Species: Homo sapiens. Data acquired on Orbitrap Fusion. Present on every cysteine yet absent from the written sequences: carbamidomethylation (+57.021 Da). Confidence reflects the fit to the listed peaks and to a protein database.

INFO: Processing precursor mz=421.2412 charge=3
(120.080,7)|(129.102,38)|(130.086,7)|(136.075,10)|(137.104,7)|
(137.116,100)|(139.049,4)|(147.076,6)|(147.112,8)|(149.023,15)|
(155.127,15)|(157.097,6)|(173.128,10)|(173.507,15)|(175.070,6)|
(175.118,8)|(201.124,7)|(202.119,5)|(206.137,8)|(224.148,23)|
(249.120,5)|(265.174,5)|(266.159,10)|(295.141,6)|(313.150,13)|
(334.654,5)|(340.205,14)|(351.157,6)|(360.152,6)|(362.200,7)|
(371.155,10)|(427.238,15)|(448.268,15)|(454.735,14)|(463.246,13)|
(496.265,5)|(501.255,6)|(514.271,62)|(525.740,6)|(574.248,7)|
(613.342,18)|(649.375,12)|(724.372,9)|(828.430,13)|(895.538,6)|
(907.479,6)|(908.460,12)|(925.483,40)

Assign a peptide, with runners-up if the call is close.
#1 LSK[+8.0142]PSQVSSGQK[+8.0142], probability 99%

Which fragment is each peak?
155.13: y1
340.21: y3
427.24: y4
514.27: y5
613.34: y6
828.43: y8
925.48: y9
463.25: y9++
201.12: b2
649.38: b6
137.12: y1-H2O
265.17: y2-H2O
266.16: y2-NH3
496.27: y5-H2O
724.37: y7-NH3
362.20: y7-H2O++
907.48: y9-H2O
908.46: y9-NH3
454.74: y9-NH3++
173.13: a2
147.08: int. SS-CO
175.07: int. SS
206.14: int. SK[+8.0142]-H2O
224.15: int. SK[+8.0142]
295.14: int. PSQ-H2O
313.15: int. PSQ
360.15: int. SSGQ